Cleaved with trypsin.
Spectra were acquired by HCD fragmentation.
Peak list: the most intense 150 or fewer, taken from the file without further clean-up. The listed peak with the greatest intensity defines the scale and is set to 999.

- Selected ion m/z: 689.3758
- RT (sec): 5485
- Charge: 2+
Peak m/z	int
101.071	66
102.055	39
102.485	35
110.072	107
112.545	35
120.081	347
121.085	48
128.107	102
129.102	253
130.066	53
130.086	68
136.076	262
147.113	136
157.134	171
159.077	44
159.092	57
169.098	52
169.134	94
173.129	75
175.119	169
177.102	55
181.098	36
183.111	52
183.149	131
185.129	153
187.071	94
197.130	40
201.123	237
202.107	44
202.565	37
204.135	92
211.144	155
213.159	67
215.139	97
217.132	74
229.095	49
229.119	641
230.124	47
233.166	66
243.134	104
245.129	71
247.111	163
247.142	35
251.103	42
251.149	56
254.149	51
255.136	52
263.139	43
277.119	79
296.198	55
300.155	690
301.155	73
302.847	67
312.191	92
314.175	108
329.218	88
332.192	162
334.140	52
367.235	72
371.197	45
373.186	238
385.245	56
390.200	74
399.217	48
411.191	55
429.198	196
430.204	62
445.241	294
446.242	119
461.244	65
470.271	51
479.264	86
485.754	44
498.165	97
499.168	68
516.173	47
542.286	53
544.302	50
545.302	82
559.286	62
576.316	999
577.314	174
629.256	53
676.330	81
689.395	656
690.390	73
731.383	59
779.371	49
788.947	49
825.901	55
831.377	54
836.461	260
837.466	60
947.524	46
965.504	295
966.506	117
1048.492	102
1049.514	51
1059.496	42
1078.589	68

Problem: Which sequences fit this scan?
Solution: IDALEFLPFQGK - almost certain

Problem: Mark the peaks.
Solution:
147.113,y1
204.135,y2
332.192,y3
479.264,y4
576.316,y5
836.461,y7
965.504,y8
1078.589,y9
229.119,b2
300.155,b3
542.286,b5
129.102,y1-H2O
130.086,y1-NH3
559.286,y5-NH3
201.123,a2
157.134,internal AL-CO
159.077,internal DA-CO
183.149,internal LP-CO
185.129,internal AL
187.071,internal DA
211.144,internal LP
215.139,internal LE-CO
217.132,internal PF-CO
243.134,internal LE
245.129,internal PF
277.119,internal EF
373.186,internal PFQ
390.200,internal LEF
429.198,internal DALE
101.071,Q immonium
102.055,E immonium
120.081,F immonium
121.085,F immonium+i
230.124,b2+i
301.155,b3+i
430.204,internal DALE+i
577.314,y5+i
837.466,y7+i
966.506,y8+i

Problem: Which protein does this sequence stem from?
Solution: tRNA (guanine(10)-N(2))-methyltransferase TRMT11 (Trmt11, Q9CWH5), residues 128 to 139.

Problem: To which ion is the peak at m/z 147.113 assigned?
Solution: At m/z 147.113 the ion is y1, which denotes the last residue (K), charge 1+.